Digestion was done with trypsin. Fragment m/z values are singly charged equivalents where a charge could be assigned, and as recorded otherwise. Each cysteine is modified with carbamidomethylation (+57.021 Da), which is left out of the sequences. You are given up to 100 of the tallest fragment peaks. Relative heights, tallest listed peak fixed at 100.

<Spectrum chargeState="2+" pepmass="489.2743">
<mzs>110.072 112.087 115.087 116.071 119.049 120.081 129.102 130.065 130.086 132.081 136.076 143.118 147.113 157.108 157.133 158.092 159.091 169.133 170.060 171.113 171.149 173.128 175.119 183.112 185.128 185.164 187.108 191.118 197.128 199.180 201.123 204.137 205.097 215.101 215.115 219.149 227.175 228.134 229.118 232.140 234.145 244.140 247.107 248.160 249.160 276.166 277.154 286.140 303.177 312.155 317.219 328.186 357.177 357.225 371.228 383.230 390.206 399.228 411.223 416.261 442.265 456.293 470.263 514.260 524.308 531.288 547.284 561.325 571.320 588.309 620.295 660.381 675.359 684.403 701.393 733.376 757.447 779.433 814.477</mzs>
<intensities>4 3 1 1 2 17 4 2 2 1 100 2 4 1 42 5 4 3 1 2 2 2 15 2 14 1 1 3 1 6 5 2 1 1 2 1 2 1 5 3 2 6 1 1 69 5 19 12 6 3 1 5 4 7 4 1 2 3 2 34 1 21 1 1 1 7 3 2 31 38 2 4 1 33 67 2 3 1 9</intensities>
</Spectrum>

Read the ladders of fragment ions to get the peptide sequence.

The 2+ precursor ion, m/z 489.2743, has neutral mass 976.534 Da.

y fragments, read from the C-terminus, starting with one water and one proton (19.018):
y1 175.119: +156.101 = R
y2 232.140: +57.021 = G
y3 303.177: +71.037 = A
y4 416.261: +113.084 = L/I
y5 531.288: +115.027 = D
y6 588.309: +57.021 = G
y7 701.393: +113.084 = L/I
y8 814.477: +113.084 = L/I
Last y ion to MH+: 163.06 = Y

Matched peptide: YLLGDIAGR. Calculated mass: 976.534 Da. The masses do not tell L from I, so that choice is not read from the ladders.

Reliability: very high
Ions assigned: 112.087 -> immonium R-NH3; 136.076 -> immonium Y; 143.118 -> int(LG-CO); 157.108 -> y_1-H2O; 157.133 -> int(IA-CO); 158.092 -> y_1-NH3; 171.113 -> int(LG); 175.119 -> y_1; 185.128 -> int(IA); 199.180 -> int(LL-CO); 201.123 -> int(DI-CO); 215.115 -> y_2-NH3; 227.175 -> int(LL); 229.118 -> int(DI); 232.140 -> y_2; 249.160 -> a_2; 277.154 -> b_2; 286.140 -> int(LGD); 303.177 -> y_3; 357.177 -> int(GDIA); 416.261 -> y_4; 514.260 -> y_5-NH3; 531.288 -> y_5; 588.309 -> y_6; 701.393 -> y_7; 814.477 -> y_8